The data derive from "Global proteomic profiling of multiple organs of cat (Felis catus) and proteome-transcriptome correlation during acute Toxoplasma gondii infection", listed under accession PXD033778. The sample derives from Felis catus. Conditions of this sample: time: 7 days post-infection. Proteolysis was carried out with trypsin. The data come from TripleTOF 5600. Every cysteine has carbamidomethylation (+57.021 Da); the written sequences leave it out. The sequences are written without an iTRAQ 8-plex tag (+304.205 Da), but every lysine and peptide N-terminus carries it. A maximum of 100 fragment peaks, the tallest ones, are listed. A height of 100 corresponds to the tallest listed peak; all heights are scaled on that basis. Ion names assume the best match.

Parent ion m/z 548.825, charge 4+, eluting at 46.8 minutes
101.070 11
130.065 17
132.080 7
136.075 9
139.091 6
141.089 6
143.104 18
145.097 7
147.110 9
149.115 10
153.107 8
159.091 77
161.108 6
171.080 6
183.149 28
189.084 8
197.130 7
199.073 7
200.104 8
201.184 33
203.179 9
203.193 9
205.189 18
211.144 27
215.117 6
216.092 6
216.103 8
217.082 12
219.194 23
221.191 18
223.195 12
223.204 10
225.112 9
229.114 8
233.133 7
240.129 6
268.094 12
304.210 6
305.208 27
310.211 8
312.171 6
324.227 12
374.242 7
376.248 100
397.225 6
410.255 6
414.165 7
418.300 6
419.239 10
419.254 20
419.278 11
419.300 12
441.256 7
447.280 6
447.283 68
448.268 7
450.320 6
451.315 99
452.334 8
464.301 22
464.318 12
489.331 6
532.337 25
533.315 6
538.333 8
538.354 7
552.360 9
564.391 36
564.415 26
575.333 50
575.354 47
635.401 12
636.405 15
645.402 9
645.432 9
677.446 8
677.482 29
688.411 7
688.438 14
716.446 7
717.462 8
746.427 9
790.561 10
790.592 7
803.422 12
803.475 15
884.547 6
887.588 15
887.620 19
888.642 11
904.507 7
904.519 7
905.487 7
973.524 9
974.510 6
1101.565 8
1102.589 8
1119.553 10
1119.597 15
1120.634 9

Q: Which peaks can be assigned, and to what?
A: 451.315 = y1, 677.482 = y3, 790.561 = y4, 887.620 = y5, 376.248 = b1, 447.283 = b2, 575.354 = b3, 688.438 = b4, 904.507 = b6, 1119.597 = b8, 973.524 = b7-H2O, 974.510 = b7-NH3, 1101.565 = b8-H2O, 1102.589 = b8-NH3, 419.300 = a2, 324.227 = int. PLL, 101.070 = Q immonium, 159.091 = W immonium

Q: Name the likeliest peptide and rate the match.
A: AAQLDTSQWPLLLK (near certain, 99%)

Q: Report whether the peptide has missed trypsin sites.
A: Missed cleavages: none.